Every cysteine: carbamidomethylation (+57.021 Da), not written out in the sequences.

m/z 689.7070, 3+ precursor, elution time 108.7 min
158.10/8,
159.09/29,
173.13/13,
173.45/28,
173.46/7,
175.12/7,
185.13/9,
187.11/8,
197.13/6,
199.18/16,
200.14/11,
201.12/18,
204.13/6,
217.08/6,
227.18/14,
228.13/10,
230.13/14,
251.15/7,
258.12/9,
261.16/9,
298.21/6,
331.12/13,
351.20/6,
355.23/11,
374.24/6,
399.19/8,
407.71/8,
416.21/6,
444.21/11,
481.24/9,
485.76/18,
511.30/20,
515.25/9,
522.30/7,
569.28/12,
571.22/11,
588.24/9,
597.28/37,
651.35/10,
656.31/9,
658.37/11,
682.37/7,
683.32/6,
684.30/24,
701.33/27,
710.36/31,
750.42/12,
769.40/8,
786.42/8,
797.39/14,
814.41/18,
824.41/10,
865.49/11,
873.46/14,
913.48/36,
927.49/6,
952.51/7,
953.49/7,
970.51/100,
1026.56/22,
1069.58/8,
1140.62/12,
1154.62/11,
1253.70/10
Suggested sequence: WASENIILAVPSQFHINK (99%)
Modified residues: none
Chemical formula: C96H147N25O26
Precursor mass error: +2.1 ppm
Cleavages seen: 13 of 17
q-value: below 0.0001
Species: Fusobacterium nucleatum
Precursor neutral mass: 2066.099 Da
Ion assignments: 261.16 y2, 374.24 y3, 511.30 y4, 658.37 y5, 786.42 y6, 873.46 y7, 970.51 y8, 485.76 y8²⁺, 1069.58 y9, 1140.62 y10, 1253.70 y11, 258.12 b2, 588.24 b5, 701.33 b6, 814.41 b7, 927.49 b8, 769.40 y6-NH3, 952.51 y8-H2O, 953.49 y8-NH3, 571.22 b5-NH3, 683.32 b6-H2O, 684.30 b6-NH3, 797.39 b7-NH3, 230.13 a2, 185.13 int(LA), 197.13 int(VP), 199.18 int(II-CO), 200.14 int(NI-CO), 217.08 int(SE), 227.18 int(II), 228.13 int(NI), 251.15 int(HI), 298.21 int(ILA), 331.12 int(SEN), 444.21 int(SENI), 597.28 int(PSQFH), 710.36 int(PSQFHI), 159.09 imm(W)

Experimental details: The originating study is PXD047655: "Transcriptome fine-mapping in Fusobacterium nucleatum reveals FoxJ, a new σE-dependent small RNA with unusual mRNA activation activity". Species: Fusobacterium nucleatum subsp. nucleatum ATCC 23726. Recorded for this sample: strain: ATCC 23726; material: cells; genome: NZ_CP028109.1. Digestion enzyme: trypsin. Which instrument and fragmentation? Orbitrap Fusion and HCD.